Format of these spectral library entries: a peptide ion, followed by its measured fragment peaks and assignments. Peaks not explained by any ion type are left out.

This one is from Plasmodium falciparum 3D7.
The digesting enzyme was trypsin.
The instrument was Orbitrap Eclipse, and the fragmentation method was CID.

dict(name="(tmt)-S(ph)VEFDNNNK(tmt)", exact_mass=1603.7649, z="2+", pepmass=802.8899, ms2=[(230.170,7,"tag ion"),(376.276,11,"y1"),(398.260,13,"b2-H3PO4"),(490.318,12,"y2"),(527.304,15,"b3-H3PO4"),(604.362,12,"y3"),(625.280,11,"b3"),(700.399,12,"y4-H2O"),(701.379,9,"y4-NH3"),(718.405,100,"y4"),(789.398,61,"b5-H3PO4"),(793.884,32,"precursor-H2O++"),(794.377,45,"precursor-NH3++"),(833.432,19,"y5"),(887.376,34,"b5"),(980.499,40,"y6"),(1091.530,7,"y7-H2O"),(1109.544,27,"y7"),(1131.533,10,"b8-H3PO4"),(1208.609,28,"y8")])
ID confidence: 0.99

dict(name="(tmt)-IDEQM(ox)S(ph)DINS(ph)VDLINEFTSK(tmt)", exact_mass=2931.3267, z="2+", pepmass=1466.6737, ms2=[(458.281,30,"b2"),(587.323,13,"b3"),(711.424,21,"y4"),(715.382,16,"b4"),(840.467,18,"y5"),(931.440,23,"b6-H3PO4"),(954.510,75,"y6"),(1046.467,27,"b7-H3PO4"),(1067.595,28,"y7"),(1144.443,36,"b7"),(1180.679,100,"y8"),(1257.530,21,"b8"),(1258.532,27,"b8 13C"),(1295.706,64,"y9"),(1296.708,69,"y9 13C"),(1371.570,21,"b9"),(1372.576,23,"b9 13C"),(1394.777,20,"y10"),(1395.774,31,"y10 13C"),(1440.604,13,"b10-H3PO4"),(1539.665,32,"b11-H3PO4"),(1540.665,38,"b11-H3PO4 13C"),(1561.773,15,"y11"),(1562.777,20,"y11 13C"),(1577.832,13,"y12-H3PO4"),(1654.687,25,"b12-H3PO4"),(1655.693,37,"b12-H3PO4 13C"),(1675.818,12,"y12"),(1676.817,15,"y12 13C"),(1690.924,17,"y13-H3PO4"),(1752.661,20,"b12"),(1753.669,23,"b12 13C"),(1788.902,24,"y13"),(1789.906,38,"y13 13C"),(1880.853,12,"b14-H3PO4"),(1978.839,14,"b14")])
ID confidence: 0.99

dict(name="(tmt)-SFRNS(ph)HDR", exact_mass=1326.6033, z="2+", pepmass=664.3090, ms2=[(427.205,8,"y3"),(496.226,7,"y4-H3PO4"),(528.265,28,"b7-H3PO4++"),(655.304,69,"precursor-H2O++"),(655.797,17,"precursor-NH3++"),(734.415,8,"b4"),(803.437,12,"b5-H3PO4"),(1038.489,5,"b6"),(1055.522,100,"b7-H3PO4"),(1153.500,66,"b7")])
ID confidence: 0.98

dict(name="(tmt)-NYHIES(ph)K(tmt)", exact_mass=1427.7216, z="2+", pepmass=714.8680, ms2=[(230.170,31,"tag ion"),(316.218,6,"a1"),(344.213,39,"b1"),(376.276,35,"y1"),(412.745,4,"y5-H3PO4++"),(445.297,51,"y2-H3PO4"),(479.282,29,"a2"),(494.277,6,"y6-H3PO4++"),(507.277,67,"b2"),(543.274,13,"y2"),(574.340,98,"y3-H3PO4"),(616.341,19,"a3"),(644.335,100,"b3"),(687.424,80,"y4-H3PO4"),(705.870,17,"precursor-H2O++"),(706.356,20,"precursor-NH3++"),(729.425,11,"a4"),(757.419,76,"b4"),(785.401,4,"y4"),(824.483,93,"y5-H3PO4"),(858.468,5,"a5"),(886.462,73,"b5"),(922.459,12,"y5"),(955.483,46,"b6-H3PO4"),(987.546,51,"y6-H3PO4"),(1085.524,6,"y6")])
ID confidence: 0.99

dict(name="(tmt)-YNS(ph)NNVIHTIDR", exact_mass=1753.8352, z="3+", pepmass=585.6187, ms2=[(175.119,7,"y1"),(312.167,16,"y5-H2O++"),(321.172,26,"y5++"),(368.709,11,"y6-H2O++"),(377.714,15,"y6++"),(403.230,10,"y3"),(427.248,6,"y7++"),(484.270,4,"y8++"),(486.264,4,"y4-H2O"),(504.278,43,"y4"),(507.277,4,"b2"),(576.298,9,"b3-H3PO4"),(577.302,18,"b8-H3PO4++"),(623.326,14,"y5-H2O"),(626.290,6,"b8++"),(627.825,8,"b9-H3PO4++"),(641.336,100,"y5"),(690.341,9,"b4-H3PO4"),(736.410,10,"y6-H2O"),(741.881,34,"b11-H3PO4++"),(754.421,79,"y6"),(790.869,16,"b11++"),(804.384,50,"b5-H3PO4"),(853.489,6,"y7"),(902.360,13,"b5"),(903.452,37,"b6-H3PO4"),(1001.428,12,"b6"),(1016.535,26,"b7-H3PO4"),(1114.513,6,"b7")])
ID confidence: 0.99